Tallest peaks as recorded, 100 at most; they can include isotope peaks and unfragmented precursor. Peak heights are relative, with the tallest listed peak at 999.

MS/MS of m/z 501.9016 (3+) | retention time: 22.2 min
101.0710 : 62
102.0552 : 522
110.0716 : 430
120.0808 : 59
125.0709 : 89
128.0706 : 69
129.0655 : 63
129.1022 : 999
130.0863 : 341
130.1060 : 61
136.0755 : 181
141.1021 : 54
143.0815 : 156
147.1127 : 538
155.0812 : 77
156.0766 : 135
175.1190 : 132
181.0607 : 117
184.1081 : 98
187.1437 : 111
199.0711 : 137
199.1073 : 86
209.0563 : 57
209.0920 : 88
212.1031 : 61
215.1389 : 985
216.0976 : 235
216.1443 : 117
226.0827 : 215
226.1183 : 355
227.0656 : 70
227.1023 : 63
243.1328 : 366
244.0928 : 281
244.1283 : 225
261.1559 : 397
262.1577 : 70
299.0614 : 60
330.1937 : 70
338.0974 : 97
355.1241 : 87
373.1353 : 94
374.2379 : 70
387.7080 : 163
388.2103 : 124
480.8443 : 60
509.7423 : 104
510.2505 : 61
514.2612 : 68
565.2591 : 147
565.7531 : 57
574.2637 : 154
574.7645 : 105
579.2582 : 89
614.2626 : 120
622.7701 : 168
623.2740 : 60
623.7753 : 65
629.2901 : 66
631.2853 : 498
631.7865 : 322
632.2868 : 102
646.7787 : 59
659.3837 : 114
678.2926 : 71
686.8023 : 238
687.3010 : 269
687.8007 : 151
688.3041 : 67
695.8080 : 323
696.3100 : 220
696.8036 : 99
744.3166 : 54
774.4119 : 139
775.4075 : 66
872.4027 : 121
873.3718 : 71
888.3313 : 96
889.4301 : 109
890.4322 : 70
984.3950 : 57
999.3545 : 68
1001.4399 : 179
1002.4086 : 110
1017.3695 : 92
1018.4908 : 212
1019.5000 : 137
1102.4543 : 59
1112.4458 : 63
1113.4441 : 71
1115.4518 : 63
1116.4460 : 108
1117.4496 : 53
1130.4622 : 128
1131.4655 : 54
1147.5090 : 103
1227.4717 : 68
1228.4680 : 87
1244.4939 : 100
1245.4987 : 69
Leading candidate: IENEEDDREINK
Chance of being right: 99%
Next best: none in contention
Calculated monoisotopic mass: 1502.6849 Da; Mass error: -1.3 ppm; Bonds covered: 10 of 11; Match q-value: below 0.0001; Organism: Drosophila melanogaster; Neutral mass: 1502.683 Da
Peaks accounted for: Imm-E (102.0552); y1-H2O (129.1022); y1-NH3 (130.0863); y1-H2O M+1 (130.1060); y1 (147.1127); a2 (215.1389); int(EN-CO) (216.0976); a2 M+1 (216.1443); int(EN-H2O) (226.0827); b2 (243.1328); int(EN) (244.0928); y2-NH3 (244.1283); y2 (261.1559); y2 M+1 (262.1577); y5^2 (330.1937); int(ENE-H2O) (355.1241); int(ENE) (373.1353); y3 (374.2379); y6^2 (387.7080); y6^2 M+1 (388.2103); y8^2 (509.7423); int(DREI) (514.2612); y9-H2O^2 (565.2591); y9-NH3^2 (565.7531); y9^2 (574.2637); y9^2 M+1 (574.7645); y10-NH3^2 (622.7701); y10-NH3^2 M+1 (623.2740); y10-NH3^2 M+2 (623.7753); y10^2 (631.2853); y10^2 M+1 (631.7865); y10^2 M+2 (632.2868); y5 (659.3837); y11-H2O^2 (686.8023); y11-NH3^2 (687.3010); y11-NH3^2 M+1 (687.8007); y11-NH3^2 M+2 (688.3041); y11^2 (695.8080); y11^2 M+1 (696.3100); y6 (774.4119); y7-NH3 (872.4027); y7 (889.4301); y7 M+1 (890.4322); b8-NH3 (984.3950); y8-NH3 (1001.4399); y8 (1018.4908); y8 M+1 (1019.5000); b9-H2O (1112.4458); b9-NH3 (1113.4441); b9 (1130.4622); b9 M+1 (1131.4655); y9 (1147.5090)

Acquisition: Sample origin: Drosophila melanogaster. Cleavage enzyme: trypsin. Setup: Q Exactive, HCD.